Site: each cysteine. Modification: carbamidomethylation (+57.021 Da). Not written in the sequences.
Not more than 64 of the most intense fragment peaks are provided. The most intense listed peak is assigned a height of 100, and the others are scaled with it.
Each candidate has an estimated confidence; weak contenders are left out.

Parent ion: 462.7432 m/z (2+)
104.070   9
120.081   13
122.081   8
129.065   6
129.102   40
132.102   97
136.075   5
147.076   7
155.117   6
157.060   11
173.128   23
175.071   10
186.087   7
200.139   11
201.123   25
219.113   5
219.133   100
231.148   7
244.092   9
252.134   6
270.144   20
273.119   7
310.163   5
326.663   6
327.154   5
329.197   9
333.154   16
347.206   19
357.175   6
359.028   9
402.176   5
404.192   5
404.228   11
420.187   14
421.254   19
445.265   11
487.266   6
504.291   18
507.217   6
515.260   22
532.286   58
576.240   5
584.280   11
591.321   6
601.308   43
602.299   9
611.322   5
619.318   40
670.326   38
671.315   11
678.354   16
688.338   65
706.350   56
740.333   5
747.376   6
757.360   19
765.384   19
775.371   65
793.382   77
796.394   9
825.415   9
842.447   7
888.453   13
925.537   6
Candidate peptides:
* KAFGQSSSL (0.99)
Modifications: none; Chemical formula: C40H65N11O14; Error: +0.6 ppm; Backbone bonds with an ion: 7 of 8; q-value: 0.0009; From protein: Zinc finger protein 7 (ZNF7, P17097); Measured neutral mass: 923.472 Da; Order taken from the database: K1-A2
Assigned peaks: 120.081 (imm(F)); 132.102 (y1); 147.076 (int SS-CO); 157.060 (int SS-H2O); 175.071 (int SS); 186.087 (int GQ); 200.139 (b2); 201.123 (y2-H2O); 219.113 (int AF); 219.133 (y2); 273.119 (int GQS); 310.163 (b6^2); 329.197 (b3-H2O); 333.154 (int FGQ); 347.206 (b3); 404.192 (int AFGQ); 404.228 (b4); 420.187 (int FGQS); 504.291 (a5); 515.260 (b5-NH3); 532.286 (b5); 591.321 (a6); 601.308 (b6-H2O); 619.318 (b6); 678.354 (a7); 688.338 (b7-H2O); 706.350 (b7); 765.384 (a8); 775.371 (b8-H2O); 793.382 (b8)

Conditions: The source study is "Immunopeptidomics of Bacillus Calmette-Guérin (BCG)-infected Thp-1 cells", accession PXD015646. The study looks for mycobacterial peptides presented by HLA molecules on THP-1 macrophages infected with BCG, to find new tuberculosis vaccine antigens. HLA class I (W6/32) peptides were eluted from infected cells under several conditions (live or heat-killed BCG, with or without IFN-gamma plus anti-IL10, harvested at 1 or 7 days). Each sample was split into two HPLC fraction pools. Sample details: organism: Homo sapiens infected with Mycobacterium bovis BCG; strain: THP-1; material: macrophage-like cells (PMA-differentiated); treatment: infection with BCG-GFP; extract: HLA class I-bound peptides (W6/32 immunoprecipitation); fraction: pooled odd HPLC fractions. Was there a digestion step? No, the peptides were measured without protease treatment. MS instrument: Orbitrap Fusion Lumos.